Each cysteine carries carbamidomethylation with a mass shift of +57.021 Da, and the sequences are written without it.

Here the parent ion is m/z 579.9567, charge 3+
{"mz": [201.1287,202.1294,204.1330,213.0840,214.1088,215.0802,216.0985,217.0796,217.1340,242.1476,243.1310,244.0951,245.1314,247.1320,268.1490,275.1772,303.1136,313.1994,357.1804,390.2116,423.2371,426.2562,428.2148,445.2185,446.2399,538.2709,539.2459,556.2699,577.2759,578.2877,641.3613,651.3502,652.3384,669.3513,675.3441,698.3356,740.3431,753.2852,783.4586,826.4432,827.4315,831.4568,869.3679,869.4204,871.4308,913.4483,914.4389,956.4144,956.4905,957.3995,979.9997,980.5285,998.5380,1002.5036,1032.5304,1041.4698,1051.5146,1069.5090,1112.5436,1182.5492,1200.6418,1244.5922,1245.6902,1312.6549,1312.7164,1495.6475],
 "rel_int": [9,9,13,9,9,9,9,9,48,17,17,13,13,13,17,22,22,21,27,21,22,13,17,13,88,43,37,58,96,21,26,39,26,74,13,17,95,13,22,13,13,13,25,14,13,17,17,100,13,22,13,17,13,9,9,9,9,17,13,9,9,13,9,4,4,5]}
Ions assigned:
204.1330,y2
446.2399,y5
577.2759,y6
740.3431,y7
869.3679,y8
956.4144,y9
1069.5090,y10
556.2699,b5
669.3513,b6
423.2371,b4-H2O
538.2709,b5-H2O
539.2459,b5-NH3
651.3502,b6-H2O
652.3384,b6-NH3
641.3613,a6
216.0985,QD-CO internal
217.0796,SE internal
242.1476,LQ internal
244.0951,QD internal
303.1136,MGN internal
428.2148,ALQD internal
Potential peptides: {"QALQDLLSEYMGNAGK": "99%"}
Modified residues: none; Theoretical neutral mass: 1736.8403 Da; Explained intensity: 57%; Bonds covered: 8 of 15; Stretches of unproven order: Q1-D5, G12-A14, G15-K16

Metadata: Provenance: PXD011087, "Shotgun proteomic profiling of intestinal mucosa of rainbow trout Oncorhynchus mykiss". The sample is from Oncorhynchus mykiss. Experimental condition: material: posterior intestinal mucosa; treatment: Yersinia ruckeri biotype 2 (A7959-11) bath exposure; time: 3 days post exposure; extract: FASP tryptic digest. The digesting enzyme was trypsin. MS used: TripleTOF 5600.